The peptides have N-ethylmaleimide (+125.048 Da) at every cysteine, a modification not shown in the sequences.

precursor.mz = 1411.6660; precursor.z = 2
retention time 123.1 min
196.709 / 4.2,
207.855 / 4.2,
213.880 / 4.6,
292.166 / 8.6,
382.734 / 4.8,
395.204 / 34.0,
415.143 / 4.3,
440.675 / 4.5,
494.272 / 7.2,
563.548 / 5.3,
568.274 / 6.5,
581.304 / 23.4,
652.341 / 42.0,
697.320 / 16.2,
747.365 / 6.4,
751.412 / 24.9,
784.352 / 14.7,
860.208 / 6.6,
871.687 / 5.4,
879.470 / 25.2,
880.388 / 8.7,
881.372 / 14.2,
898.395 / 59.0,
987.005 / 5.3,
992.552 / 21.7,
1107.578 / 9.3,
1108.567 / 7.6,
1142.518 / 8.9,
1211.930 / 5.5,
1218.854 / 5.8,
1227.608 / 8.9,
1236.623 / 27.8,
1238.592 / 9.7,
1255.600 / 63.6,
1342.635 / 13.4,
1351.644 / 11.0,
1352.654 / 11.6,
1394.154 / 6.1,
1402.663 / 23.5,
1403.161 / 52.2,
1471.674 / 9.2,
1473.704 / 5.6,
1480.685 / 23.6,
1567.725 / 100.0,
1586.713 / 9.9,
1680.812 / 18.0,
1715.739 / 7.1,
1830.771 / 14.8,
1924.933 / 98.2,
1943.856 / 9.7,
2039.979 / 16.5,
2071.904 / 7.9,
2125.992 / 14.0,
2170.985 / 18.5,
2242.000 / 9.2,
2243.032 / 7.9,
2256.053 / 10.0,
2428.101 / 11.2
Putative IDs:
1) YKFEESNPFISEDEDIQVASVGYR, 0.99
Precursor mass error: +3.3 ppm
Source protein: Eukaryotic translation initiation factor 3 subunit D-1 (eIF3d1, Q9VCK0)
Measured neutral mass: 2821.317 Da
Peak assignments: 292.17 [b(2)], 395.20 [y(3)], 494.27 [y(4)], 568.27 [b(4)], 581.30 [y(5)], 652.34 [y(6)], 697.32 [b(5)], 751.41 [y(7)], 784.35 [b(6)], 879.47 [y(8)], 880.39 [b(7)-H2O], 881.37 [b(7)-NH3], 898.40 [b(7)], 992.55 [y(9)], 1107.58 [y(10)], 1142.52 [b(9)], 1227.61 [a(10)], 1236.62 [y(11)], 1255.60 [b(10)], 1342.64 [b(11)], 1351.64 [y(12)], 1352.65 [y(12) M+1], 1402.66 [precursor-H2O²⁺], 1403.16 [precursor-NH3²⁺], 1471.67 [b(12)], 1480.69 [y(13)], 1567.73 [y(14)], 1586.71 [b(13)], 1680.81 [y(15)], 1715.74 [b(14)], 1830.77 [b(15)], 1924.93 [y(17)], 1943.86 [b(16)], 2071.90 [b(17)], 2125.99 [y(19)], 2170.99 [b(18)], 2242.00 [b(19)], 2428.10 [b(21)]

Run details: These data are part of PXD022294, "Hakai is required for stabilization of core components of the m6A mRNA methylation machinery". The sample comes from Drosophila melanogaster. Protease used: trypsin. Spectra were acquired by HCD fragmentation; the instrument was Q Exactive Plus.